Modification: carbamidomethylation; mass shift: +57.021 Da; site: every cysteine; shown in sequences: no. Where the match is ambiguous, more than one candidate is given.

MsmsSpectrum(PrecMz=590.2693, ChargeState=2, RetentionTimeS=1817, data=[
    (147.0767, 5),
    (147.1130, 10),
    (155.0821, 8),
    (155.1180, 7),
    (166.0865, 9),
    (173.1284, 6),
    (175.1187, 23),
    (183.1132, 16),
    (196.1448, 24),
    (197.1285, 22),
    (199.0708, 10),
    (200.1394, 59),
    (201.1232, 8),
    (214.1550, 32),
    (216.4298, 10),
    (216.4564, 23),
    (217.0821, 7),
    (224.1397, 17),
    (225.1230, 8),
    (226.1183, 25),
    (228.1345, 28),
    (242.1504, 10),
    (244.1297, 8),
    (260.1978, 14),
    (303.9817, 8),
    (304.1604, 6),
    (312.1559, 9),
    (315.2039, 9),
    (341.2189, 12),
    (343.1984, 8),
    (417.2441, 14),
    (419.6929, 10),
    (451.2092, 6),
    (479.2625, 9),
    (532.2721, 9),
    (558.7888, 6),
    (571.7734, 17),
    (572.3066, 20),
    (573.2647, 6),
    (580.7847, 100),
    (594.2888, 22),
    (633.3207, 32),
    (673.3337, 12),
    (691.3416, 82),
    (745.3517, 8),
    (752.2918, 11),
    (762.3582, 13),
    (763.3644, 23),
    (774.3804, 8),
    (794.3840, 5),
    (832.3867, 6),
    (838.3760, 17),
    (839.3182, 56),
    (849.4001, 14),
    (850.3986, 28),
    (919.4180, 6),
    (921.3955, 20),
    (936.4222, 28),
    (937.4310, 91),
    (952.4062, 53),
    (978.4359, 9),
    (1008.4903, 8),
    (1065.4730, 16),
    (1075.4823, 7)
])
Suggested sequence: NLLSCENSDK, probability 0.99
Mods: only the fixed ones
Calculated monoisotopic mass: 1178.5238 Da
Explained intensity: 20%
Backbone bonds with an ion: 4 of 9
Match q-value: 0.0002
From protein: Glutamate decarboxylase 1 (GAD1, Q0VCA1)
Protein positions: 75-84
Precursor neutral mass: 1178.524 Da
Order taken from the database: N1-L2, C5-D9
What each peak is: [(200.1394, "a2"), (839.3182, "y7"), (952.4062, "y8"), (228.1345, "b2"), (341.2189, "b3"), (752.2918, "y6"), (147.1130, "y1"), (244.1297, "y2-18")]
Probably mixed in: QLSSETDLER [z=2] - y1 175.1187, b2 242.1504, y2 304.1604, y3 417.2441, y4 532.2721, y5 633.3207, y7 849.4001, y8 936.4222

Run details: Organism of origin: Bos taurus. The sample: material: hypothalamic arcuate nucleus. The sample was digested using trypsin. These are HCD spectra acquired on Q Exactive HF.